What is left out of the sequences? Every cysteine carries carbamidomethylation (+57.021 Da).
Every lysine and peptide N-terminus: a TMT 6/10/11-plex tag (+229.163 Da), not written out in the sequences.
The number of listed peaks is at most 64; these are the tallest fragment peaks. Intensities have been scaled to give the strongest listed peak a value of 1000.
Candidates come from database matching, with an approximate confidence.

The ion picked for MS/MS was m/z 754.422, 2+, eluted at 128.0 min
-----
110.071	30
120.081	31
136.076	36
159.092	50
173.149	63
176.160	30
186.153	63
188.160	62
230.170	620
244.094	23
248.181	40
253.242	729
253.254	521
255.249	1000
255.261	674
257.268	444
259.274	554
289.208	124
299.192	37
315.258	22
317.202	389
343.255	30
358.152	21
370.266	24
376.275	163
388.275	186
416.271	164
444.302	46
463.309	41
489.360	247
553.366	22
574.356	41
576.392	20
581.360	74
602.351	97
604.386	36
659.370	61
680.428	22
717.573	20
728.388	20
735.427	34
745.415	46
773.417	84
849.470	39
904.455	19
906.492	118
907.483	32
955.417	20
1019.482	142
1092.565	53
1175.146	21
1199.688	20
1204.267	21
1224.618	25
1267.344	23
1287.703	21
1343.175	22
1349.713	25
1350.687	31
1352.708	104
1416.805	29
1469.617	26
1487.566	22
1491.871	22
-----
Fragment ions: 376.275 = y1, 489.360 = y2, 604.386 = y3, 735.427 = y4, 849.470 = y5, 906.492 = y6, 1092.565 = y7, 317.202 = b1, 416.271 = b2, 602.351 = b3, 659.370 = b4, 773.417 = b5, 904.455 = b6, 1019.482 = b7, 289.208 = a1, 388.275 = a2, 574.356 = a3, 745.415 = parent-H2O²⁺, 358.152 = int(WGN), 159.092 = immonium W, 230.170 = intact tag
Proposed peptide: SVWGNMDLK, very high, 99%
Chemical formula: C62[13C]8H112N14[15N]2O18S | Intensity explained: 35% | Organism: Mytilus galloprovincialis | Residues the ladder does not order: none

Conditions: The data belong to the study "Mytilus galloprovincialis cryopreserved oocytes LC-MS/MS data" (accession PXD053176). Organism(s): Mytilus galloprovincialis. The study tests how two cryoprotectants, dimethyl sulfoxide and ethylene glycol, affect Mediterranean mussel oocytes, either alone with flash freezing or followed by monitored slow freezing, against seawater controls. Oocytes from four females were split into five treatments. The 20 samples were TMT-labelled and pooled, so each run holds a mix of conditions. The sample: material: oocytes; multiplexed conditions: seawater control, DMSO 1.5 M, ethylene glycol 1.5 M, each cryoprotectant with flash freezing or monitored slow freezing; fraction: 6. enzyme=trypsin. For these measurements the instrument was LTQ Orbitrap Elite.